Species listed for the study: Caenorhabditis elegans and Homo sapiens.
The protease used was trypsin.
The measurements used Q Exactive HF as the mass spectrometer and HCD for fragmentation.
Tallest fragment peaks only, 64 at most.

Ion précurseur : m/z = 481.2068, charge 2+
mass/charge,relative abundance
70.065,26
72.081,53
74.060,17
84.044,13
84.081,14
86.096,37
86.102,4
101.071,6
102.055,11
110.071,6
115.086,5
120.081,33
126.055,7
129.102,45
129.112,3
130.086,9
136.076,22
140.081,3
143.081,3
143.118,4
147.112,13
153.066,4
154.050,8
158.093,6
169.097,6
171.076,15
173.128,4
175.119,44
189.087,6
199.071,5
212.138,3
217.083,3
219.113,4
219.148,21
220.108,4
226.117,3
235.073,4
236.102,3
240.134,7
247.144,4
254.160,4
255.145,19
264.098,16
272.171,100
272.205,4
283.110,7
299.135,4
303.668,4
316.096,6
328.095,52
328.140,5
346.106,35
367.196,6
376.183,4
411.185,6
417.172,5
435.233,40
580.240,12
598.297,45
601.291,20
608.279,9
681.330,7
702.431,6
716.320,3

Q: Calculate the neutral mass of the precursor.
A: In daltons, 960.399, from (m/z − 1.00728) × 2.

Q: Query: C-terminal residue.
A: It is arginine (R).

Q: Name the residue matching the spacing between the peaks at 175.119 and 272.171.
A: The distance between the peaks is 97.052, which fits the residue mass of proline (P), 97.053.

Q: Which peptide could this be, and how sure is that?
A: ESM(ox)YYPR (99%)

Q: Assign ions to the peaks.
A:
m/z 175.119: y1
m/z 272.171: y2
m/z 435.233: y3
m/z 598.297: y4
m/z 217.083: b2
m/z 158.093: y1-NH3
m/z 254.160: y2-H2O
m/z 255.145: y2-NH3
m/z 681.330: y5-CH4SO
m/z 199.071: b2-H2O
m/z 346.106: b3-H2O
m/z 102.055: a1
m/z 189.087: a2
m/z 70.065: immonium P
m/z 84.044: immonium E-H2O
m/z 129.112: immonium R
m/z 136.076: immonium Y

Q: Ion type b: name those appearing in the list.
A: b2.

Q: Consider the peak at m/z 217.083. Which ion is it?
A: The ion b2 accounts for m/z 217.083: the first 2 residues (ES), charge 1+.

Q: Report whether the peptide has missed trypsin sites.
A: It has none.

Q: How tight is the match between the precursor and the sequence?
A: Error in ppm: -2.2 (calculated m/z 481.2078).